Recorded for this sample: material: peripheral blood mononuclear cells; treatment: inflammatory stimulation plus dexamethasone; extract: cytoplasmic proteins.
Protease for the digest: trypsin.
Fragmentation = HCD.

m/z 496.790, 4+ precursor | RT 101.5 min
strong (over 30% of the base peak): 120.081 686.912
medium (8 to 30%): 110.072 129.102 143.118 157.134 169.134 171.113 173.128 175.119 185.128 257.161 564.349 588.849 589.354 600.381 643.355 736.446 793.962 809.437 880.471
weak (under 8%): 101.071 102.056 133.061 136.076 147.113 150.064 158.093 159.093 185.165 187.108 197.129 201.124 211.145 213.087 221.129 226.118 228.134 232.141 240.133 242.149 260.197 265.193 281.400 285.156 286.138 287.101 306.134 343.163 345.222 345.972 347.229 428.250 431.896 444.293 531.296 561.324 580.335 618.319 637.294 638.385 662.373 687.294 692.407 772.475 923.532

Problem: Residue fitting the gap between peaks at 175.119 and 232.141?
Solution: The residue mass of glycine (G) is 57.021, which matches the gap of 57.022.

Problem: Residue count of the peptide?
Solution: Residues: 20.

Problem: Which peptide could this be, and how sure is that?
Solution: IGGGIDVPVPRHSVGVVIGR, almost certain, 99%

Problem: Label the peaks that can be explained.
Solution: 686.912 [y13++], 793.962 [y15++], 589.354 [y11++ isotope], 588.849 [y11++], 736.446 [y14++], 175.119 [y1], 643.355 [b13++], 169.134 [VP-CO internal], 143.118 [a2], 600.381 [y6], 257.161 [a4], 110.072 [imm H], 171.113 [b2], 187.108 [SV internal], 197.129 [VP internal], 285.156 [b4], 228.134 [b3], 580.335 [y11-NH3++], 343.163 [GGID internal], 444.293 [y4], 638.385 [y12++], 345.222 [y3], 158.093 [y1-NH3], 286.138 [GID internal], 232.141 [y2]

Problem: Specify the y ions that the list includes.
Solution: y1, y2, y3, y4, y6, y11, y12, y13, y14 and y15.

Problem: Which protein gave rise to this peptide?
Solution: Far upstream element-binding protein 2 (KHSRP, Q92945), residues 321 to 340.

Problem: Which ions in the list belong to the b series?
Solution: b2, b3, b4 and b13.